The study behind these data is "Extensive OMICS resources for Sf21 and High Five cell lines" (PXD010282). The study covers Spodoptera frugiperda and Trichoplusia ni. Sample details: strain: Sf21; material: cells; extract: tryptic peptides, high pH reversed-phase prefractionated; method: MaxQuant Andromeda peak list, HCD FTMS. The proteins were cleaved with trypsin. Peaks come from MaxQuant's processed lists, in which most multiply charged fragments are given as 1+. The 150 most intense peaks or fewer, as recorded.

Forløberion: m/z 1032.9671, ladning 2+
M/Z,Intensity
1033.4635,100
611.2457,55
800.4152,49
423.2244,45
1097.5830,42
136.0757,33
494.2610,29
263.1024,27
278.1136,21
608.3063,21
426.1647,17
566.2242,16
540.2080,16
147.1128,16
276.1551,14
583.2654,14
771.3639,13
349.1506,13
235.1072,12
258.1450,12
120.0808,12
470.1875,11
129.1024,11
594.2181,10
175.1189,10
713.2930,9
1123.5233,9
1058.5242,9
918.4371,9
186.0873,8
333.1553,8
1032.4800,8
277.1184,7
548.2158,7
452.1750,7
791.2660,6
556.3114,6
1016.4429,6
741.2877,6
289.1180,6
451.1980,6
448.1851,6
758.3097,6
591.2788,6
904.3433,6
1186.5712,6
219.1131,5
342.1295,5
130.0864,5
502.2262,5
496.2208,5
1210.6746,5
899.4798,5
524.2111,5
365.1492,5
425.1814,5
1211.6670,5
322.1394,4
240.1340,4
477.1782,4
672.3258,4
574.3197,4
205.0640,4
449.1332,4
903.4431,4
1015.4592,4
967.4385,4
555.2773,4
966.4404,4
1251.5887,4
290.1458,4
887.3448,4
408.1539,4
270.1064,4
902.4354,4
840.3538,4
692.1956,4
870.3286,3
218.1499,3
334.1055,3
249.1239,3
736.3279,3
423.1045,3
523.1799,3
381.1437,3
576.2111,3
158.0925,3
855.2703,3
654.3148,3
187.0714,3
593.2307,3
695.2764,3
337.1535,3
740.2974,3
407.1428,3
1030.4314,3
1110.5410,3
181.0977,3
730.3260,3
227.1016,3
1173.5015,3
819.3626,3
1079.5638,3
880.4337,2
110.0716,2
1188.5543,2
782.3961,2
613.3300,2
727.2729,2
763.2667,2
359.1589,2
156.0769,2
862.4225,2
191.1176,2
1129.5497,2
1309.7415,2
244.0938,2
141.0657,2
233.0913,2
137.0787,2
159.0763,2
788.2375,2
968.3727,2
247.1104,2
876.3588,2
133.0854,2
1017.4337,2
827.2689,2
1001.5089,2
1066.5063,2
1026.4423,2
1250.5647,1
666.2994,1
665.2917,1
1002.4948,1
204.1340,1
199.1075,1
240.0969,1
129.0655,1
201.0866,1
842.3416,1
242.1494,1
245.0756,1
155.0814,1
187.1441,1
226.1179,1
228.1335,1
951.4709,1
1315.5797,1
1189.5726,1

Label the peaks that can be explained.
  147.1128 y(1)
  218.1499 y(2)
  574.3197 y(5)
  800.4152 y(7)
  899.4798 y(8)
  1097.5830 y(10)
  1210.6746 y(11)
  1309.7415 y(12)
  205.0640 b(2)
  334.1055 b(3)
  449.1332 b(4)
  855.2703 b(7)
  129.1024 y(1)-H2O
  130.0864 y(1)-NH3
  556.3114 y(5)-H2O
  1079.5638 y(10)-H2O
  141.0657 b(2)-CH4SO
  270.1064 b(3)-CH4SO
  791.2660 b(7)-CH4SO
  827.2689 a(7)

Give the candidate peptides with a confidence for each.
M(+15.99)GEDC(+57.02)M(+15.99)VLPTVPEDQIAK
Confidence in the match: high
Other possibilities: -

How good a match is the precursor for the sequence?
The calculated m/z equals 1032.9680; accordingly, the error equals -0.8 ppm.

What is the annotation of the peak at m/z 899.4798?
m/z 899.4798 = y(8); the last 8 residues (VPEDQIAK), charge 1+.